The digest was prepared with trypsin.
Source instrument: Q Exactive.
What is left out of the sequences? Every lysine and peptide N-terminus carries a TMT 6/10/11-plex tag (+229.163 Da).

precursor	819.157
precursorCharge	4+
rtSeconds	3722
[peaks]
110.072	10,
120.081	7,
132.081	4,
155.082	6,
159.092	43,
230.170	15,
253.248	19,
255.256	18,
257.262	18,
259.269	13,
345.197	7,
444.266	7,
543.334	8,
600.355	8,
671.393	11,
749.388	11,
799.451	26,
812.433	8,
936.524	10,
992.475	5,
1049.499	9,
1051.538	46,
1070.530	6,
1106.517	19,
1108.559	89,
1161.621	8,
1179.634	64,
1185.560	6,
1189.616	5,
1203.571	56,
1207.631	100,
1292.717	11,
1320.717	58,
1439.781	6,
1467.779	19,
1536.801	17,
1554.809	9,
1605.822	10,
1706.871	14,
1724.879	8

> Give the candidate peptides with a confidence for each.
DVVGAQHDGVIFSSTWAAPGGGGEKEED, very high

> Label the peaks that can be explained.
{"110.072": "Imm-H", "120.081": "Imm-F", "155.082": "internal-PG", "159.092": "Imm-W", "230.170": "tag ion", "345.197": "b1", "444.266": "b2", "543.334": "b3", "600.355": "b4", "671.393": "b5", "749.388": "y4", "799.451": "b6", "992.475": "y7", "1049.499": "y8", "1051.538": "b8", "1106.517": "y9", "1108.559": "b9", "1179.634": "a10", "1185.560": "y10-H2O", "1189.616": "b10-H2O", "1203.571": "y10", "1207.631": "b10", "1292.717": "a11", "1320.717": "b11", "1439.781": "a12", "1467.779": "b12", "1536.801": "b13-H2O", "1554.809": "b13", "1724.879": "b15-H2O"}

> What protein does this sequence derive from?
Cupin type-1 domain-containing protein (KIW84_076090, A0A9D4VX01, Pisum sativum), residues 402 to 429.